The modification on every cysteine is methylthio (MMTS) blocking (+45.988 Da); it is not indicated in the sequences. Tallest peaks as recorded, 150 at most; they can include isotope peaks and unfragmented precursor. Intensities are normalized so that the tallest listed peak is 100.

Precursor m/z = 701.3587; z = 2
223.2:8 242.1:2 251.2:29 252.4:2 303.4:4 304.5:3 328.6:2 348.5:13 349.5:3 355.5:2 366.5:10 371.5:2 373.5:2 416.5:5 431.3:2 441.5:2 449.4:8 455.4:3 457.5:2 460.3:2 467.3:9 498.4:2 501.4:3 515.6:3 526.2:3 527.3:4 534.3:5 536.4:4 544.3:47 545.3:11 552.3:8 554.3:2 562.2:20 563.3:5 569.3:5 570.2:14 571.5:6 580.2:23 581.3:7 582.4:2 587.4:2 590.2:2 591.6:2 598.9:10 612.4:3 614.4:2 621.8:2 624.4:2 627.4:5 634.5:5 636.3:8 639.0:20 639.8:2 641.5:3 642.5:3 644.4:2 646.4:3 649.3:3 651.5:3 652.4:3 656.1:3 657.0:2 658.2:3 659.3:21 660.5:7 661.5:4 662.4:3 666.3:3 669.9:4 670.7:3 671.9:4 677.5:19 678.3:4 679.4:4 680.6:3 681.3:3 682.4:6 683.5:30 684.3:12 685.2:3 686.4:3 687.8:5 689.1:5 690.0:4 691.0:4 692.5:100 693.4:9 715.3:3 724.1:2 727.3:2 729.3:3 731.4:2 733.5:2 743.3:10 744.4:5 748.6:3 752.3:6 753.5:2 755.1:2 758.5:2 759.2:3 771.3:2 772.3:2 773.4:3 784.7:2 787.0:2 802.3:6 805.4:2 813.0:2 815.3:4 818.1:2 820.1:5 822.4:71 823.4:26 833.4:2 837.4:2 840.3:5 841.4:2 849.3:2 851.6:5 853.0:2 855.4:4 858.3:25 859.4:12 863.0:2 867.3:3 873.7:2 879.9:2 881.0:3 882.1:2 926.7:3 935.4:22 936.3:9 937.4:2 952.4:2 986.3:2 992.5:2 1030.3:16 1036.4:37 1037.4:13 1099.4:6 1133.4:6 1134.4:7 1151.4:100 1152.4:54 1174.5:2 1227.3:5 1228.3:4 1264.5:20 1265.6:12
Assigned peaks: 251.2 [b2+], 467.3 [b4+], 526.2 [y4-H2O+], 544.3 [y4+], 545.3 [y4+ isotope], 562.2 [b5-H2O+], 563.3 [b5-H2O+ isotope], 580.2 [b5+], 581.3 [b5+ isotope], 659.3 [y5+], 660.5 [y5+ isotope], 692.5 [precursor-H2O++], 743.3 [b6+], 744.4 [b6+ isotope], 822.4 [y6+], 823.4 [y6+ isotope], 840.3 [b7-H2O+], 841.4 [b7-H2O+ isotope], 858.3 [b7+], 859.4 [b7+ isotope], 935.4 [y7+], 936.3 [y7+ isotope], 986.3 [b8+], 1036.4 [y8+], 1037.4 [y8+ isotope], 1099.4 [b9+], 1134.4 [y9-NH3+], 1151.4 [y9+], 1152.4 [y9+ isotope], 1264.5 [y10+], 1265.6 [y10+ isotope]
Peptide candidates:
1. HLDTIYDQIQR [almost certain, 99%]
Modified residues: none; Theoretical neutral mass: 1400.7048 Da; Explained intensity: 59%; Cleavages seen: 9 of 10; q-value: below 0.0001; From protein: Achaete scute target 1 (BEMITA_LOCUS9083, A0A9P0F3G1); Organism: Bemisia tabaci; Residues whose order the peaks leave open: Q10-R11

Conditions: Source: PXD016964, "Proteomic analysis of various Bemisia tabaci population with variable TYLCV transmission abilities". Sample origin: Bemisia tabaci. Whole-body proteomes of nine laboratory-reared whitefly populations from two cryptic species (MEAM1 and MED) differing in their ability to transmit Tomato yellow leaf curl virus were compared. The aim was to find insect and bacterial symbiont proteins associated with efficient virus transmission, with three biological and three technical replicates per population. Adults ground in liquid nitrogen, TCA-acetone precipitation, urea solubilisation, DTT reduction, MMTS blocking, trypsin digestion, SPE desalting; nanoLC C18 on LTQ Orbitrap Velos, top-10 DDA, triplicate injections with blanks. Sample details: material: whole adult insects; medium: cotton seedlings. Proteins were proteolysed with trypsin. For these measurements the instrument was LTQ Orbitrap Velos. Fragments were measured at unit resolution, so match them within 0.5 m/z.